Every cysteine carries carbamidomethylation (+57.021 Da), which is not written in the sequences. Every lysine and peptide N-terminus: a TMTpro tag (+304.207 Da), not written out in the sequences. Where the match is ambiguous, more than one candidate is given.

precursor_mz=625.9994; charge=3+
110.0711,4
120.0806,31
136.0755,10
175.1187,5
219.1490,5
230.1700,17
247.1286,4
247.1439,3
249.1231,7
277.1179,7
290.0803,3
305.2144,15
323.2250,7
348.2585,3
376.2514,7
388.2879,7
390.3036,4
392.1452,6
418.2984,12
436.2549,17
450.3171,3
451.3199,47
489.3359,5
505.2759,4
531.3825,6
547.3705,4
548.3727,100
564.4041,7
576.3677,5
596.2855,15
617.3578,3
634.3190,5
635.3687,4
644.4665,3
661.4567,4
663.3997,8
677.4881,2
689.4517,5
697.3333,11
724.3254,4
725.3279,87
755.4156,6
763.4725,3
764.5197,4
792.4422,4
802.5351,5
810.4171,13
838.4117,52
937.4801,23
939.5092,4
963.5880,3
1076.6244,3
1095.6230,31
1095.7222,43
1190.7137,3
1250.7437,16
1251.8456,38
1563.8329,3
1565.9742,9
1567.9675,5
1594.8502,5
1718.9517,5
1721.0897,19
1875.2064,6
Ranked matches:
#1 MCEIVFEDPK (confidence 0.99)
Chemical formula: C71[13C]14H136N14[15N]4O24S2 | Calculated mass: 1874.9767 Da | Precursor mass error: -0.2 ppm | Cleavages seen: 9 of 9 | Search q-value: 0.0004 | Protein match: Bifunctional glutamate/proline--tRNA ligase (Eprs1, Q8CGC7) | Residues: 1251-1260 | Taxon: Mus musculus | Neutral mass: 1874.976 Da | Order not shown by the fragments: none
Ions assigned: immonium F 120.0806; VF-CO internal 219.1490; VF internal 247.1439; FE-CO internal 249.1231; FE internal 277.1179; CE internal 290.0803; intact tag 305.2144; FED internal 392.1452; b1 436.2549; y1 451.3199; y2 548.3727; b2 596.2855; y3 663.3997; a3 697.3333; b3 725.3279; y4 792.4422; a4 810.4171; b4 838.4117; b5 937.4801; y5 939.5092

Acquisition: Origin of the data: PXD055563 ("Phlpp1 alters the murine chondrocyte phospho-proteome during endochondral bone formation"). The sample comes from Mus musculus. The sample: material: chondrocytes; extract: total protein (unenriched); fraction: 01. Enzyme: trypsin. Measured on Orbitrap Fusion Lumos.